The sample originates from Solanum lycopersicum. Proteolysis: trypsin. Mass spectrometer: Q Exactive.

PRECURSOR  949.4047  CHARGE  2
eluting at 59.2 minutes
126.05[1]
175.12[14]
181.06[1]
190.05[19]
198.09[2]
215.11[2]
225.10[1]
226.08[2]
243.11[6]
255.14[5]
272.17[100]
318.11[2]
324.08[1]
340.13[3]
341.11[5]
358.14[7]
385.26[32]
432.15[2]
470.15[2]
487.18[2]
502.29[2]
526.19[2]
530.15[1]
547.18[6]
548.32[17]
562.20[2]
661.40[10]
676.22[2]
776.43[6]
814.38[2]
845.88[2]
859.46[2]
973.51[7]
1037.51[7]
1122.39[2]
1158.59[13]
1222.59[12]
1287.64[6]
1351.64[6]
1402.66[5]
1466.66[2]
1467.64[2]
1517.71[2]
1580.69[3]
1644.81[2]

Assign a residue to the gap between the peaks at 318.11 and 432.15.
Here the gap is 114.04, a match for asparagine (N) with its residue mass of 114.04.

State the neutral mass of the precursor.
1896.795 Da, obtained as 2 × (m/z − 1.00728).

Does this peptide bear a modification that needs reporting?
Yes, the peptide has acetylation on the N-terminus, oxidation on M1 and oxidation on M9.

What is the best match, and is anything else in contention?
(+42.01)-M(+15.99)QNDEGQNM(+15.99)DLYIPR
Confidence in the match: near certain
Lower-ranked matches: none close

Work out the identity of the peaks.
175.12: y1
190.05: b1
215.11: internal-QN-CO
243.11: internal-QN
255.14: y2-NH3
272.17: y2
318.11: b2
358.14: internal-QND
385.26: y3
432.15: b3
487.18: internal-QNDE
530.15: b4-NH3
547.18: b4
548.32: y4
661.40: y5
676.22: b5
776.43: y6
845.88: y14-H2O 2+
859.46: y7-CH4SO
973.51: y8-CH4SO
1037.51: y8
1122.39: b9
1158.59: y10-CH4SO
1222.59: y10
1287.64: y11-CH4SO
1351.64: y11
1402.66: y12-CH4SO
1466.66: y12
1580.69: y13

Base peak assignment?
The peak at m/z 272.17 is the ion y2, which here means the last 2 residues (PR), charge 1+.

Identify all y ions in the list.
y1, y2, y3, y4, y5, y6, y8, y10, y11, y12 and y13.

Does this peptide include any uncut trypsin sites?
Zero missed sites.

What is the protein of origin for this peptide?
40S ribosomal protein S21 (LOC101254027, A0A3Q7EFJ5), residues 1 to 15; number of other genes with the same peptide: 2.